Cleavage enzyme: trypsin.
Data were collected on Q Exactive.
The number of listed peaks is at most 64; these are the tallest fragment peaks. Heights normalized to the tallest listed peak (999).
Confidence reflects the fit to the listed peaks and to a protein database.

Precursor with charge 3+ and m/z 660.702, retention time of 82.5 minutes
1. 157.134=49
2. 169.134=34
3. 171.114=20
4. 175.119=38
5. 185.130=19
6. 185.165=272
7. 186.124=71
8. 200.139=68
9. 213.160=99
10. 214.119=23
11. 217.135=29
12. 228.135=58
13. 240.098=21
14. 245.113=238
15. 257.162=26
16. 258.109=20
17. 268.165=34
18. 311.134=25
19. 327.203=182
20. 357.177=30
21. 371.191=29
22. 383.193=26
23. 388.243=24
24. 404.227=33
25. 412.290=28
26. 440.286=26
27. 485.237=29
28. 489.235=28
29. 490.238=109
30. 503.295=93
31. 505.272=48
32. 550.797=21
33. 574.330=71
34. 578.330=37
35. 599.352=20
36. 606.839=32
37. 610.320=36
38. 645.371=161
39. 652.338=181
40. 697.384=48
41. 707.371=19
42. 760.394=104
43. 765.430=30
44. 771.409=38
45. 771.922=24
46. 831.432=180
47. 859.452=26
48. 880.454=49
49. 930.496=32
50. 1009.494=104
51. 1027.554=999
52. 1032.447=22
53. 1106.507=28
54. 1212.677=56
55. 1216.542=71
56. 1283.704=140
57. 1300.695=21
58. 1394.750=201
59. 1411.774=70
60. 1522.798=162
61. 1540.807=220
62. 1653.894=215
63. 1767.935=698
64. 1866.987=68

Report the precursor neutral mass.
Subtract 1.00728 from the m/z and multiply the result by 3: 1979.084 Da.

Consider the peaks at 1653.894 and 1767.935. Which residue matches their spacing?
A gap of 114.041 fits asparagine (N), residue mass 114.043.

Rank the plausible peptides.
LVNLEQAGKPVADAASLQR
Conf.: 0.99

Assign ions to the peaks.
y10 (1027.554); y17 (1767.935); a2 (185.165); y15 (1540.807); y16 (1653.894); y14-NH3 (1394.750); b3 (327.203); y8 (831.432); y15-H2O (1522.798); y6 (645.371); y13 (1283.704); y7 (760.394); b2 (213.160); y4 (503.295); y5 (574.330); internal GK (186.124); y14 (1411.774); y18 (1866.987); internal NL-CO (200.139); internal NL (228.135); y12 (1212.677); y10-H2O^2 (505.272); b6 (697.384); y1 (175.119); y11^2 (578.330); internal PVA (268.165); y12^2 (606.839); y9 (930.496); internal NLE (357.177); internal NLEQ (485.237); internal LEQ (371.191); a4 (412.290); b4 (440.286); internal AGK (257.162); internal PVAD (383.193); internal VN (214.119); internal EQ-H2O (240.098); internal EQ (258.109); internal VA (171.114)

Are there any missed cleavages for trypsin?
No.

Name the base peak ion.
The ion y10 accounts for m/z 1027.554: the last 10 residues (PVADAASLQR), charge 1+.

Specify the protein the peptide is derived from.
Outer membrane protein assembly factor BamC (nlpB, A0A0F6B4P2, Salmonella typhimurium), residues 178 to 196 (other genes whose proteins hold it: 5).

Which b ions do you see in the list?
b2, b3, b4 and b6.